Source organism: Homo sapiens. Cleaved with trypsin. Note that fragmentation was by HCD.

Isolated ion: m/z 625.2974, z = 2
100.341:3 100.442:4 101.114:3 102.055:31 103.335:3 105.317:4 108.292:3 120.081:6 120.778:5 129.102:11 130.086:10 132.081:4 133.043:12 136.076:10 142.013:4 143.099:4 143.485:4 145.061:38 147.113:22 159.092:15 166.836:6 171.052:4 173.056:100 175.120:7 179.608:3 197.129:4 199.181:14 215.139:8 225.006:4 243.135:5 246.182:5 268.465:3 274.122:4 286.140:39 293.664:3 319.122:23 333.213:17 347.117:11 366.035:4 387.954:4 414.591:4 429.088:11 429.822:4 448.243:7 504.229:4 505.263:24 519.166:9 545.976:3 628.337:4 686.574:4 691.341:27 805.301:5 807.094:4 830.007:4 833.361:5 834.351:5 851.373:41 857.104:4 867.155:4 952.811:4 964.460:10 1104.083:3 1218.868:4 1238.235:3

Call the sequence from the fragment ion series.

The 2+ precursor ion, m/z 625.2974, has neutral mass 1248.580 Da.

y ladder, read from the C-terminal end, beginning with water plus a proton (19.018):
y1 147.113: +128.095 = K
y2 246.182: +99.069 = V
y3 333.213: +87.031 = S
y4 448.243: +115.030 = D
y5 505.263: +57.020 = G
y6 691.341: +186.078 = W
y7 851.373: +160.032 = C(+57.02)
y8 964.460: +113.087 = L/I
Going from the last y ion to the whole peptide (MH+): 285.13 = a gap, perhaps E + R

Take a proton (1.007) as the start and read the b series from the N-terminus:
b(n) 173.056: +172.049 = a gap, perhaps D + G
b(n) 286.140: +113.084 = L/I

From these steps alone: [172.049 Da]LLC[Carbamidomethyl]WGDSVK. Leu and Ile weigh the same, so both are written L.

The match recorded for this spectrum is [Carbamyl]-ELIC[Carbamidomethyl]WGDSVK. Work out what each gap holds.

172.049 = [Carbamyl]-E (calculated 172.048)
Total: 1248.581 Da calculated, 1248.580 Da from the precursor.

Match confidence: near certain, 99%
Peak assignments: imm. E = 102.055, y1-H2O = 129.102, y1-NH3 = 130.086, imm. C(cam) = 133.043, a1 = 145.061, y1 = 147.113, imm. W = 159.092, b1 = 173.056, y2 = 246.182, int. IC[Carbamidomethyl] = 274.122, b2 = 286.140, int. C[Carbamidomethyl]W-CO = 319.122, y3 = 333.213, int. C[Carbamidomethyl]W = 347.117, y4 = 448.243, y5 = 505.263, int. C[Carbamidomethyl]WGD = 519.166, y6 = 691.341, y7-H2O = 833.361, y7-NH3 = 834.351, y7 = 851.373, y8 = 964.460